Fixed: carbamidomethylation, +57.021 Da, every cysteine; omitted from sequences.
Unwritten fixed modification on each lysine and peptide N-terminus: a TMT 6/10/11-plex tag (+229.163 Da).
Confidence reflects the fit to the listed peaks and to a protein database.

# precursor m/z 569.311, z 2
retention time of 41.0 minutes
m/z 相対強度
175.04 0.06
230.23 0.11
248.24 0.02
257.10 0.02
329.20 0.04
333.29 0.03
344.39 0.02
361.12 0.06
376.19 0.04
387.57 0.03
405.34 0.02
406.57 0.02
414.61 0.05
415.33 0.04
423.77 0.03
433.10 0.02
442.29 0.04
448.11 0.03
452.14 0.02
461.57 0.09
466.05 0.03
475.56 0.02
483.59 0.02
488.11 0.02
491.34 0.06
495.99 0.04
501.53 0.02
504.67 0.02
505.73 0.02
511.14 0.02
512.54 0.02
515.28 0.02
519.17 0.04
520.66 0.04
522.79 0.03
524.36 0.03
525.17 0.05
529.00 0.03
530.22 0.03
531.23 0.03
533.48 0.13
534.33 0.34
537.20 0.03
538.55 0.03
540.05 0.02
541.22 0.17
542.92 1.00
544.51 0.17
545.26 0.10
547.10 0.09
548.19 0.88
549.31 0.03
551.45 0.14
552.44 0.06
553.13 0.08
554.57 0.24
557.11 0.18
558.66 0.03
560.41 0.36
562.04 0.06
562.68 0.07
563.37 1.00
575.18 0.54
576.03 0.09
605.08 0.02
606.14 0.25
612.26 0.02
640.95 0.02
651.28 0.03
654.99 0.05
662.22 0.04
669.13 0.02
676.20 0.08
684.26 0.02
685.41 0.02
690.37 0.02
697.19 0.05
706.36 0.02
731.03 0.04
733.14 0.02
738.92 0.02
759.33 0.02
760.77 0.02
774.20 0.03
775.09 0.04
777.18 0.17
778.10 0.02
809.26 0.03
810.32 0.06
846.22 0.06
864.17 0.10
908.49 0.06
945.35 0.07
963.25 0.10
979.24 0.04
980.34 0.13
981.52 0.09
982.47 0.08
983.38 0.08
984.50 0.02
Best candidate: MSDLTSVR (firm)
Modifications: only the fixed ones; Molecular formula: C44[13C]4H85N12[15N]O16S; Explained intensity: 20%; Bond coverage: 5 of 7; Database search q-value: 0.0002; Taxon: Mus musculus; Order not shown by the fragments: M1-S2, T5-S6
Annotated peaks: y5 575.18; prec-H2O^2 560.41; y5-H2O 557.11; y7 or b5 777.18; b6 864.17; b7 963.25; y5 M+1 576.03; b4 676.20; b7-H2O 945.35; b6-H2O 846.22; y1 175.04; b2 448.11

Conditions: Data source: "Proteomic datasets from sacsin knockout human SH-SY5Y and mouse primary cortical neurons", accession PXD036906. Sample source (organism): Mus musculus. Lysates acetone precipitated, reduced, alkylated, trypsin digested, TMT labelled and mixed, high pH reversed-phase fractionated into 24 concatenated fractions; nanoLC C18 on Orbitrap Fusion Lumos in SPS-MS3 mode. Enzymatic digestion was performed using trypsin. These are CID spectra. MS2 resolution: low (0.5 m/z tolerance).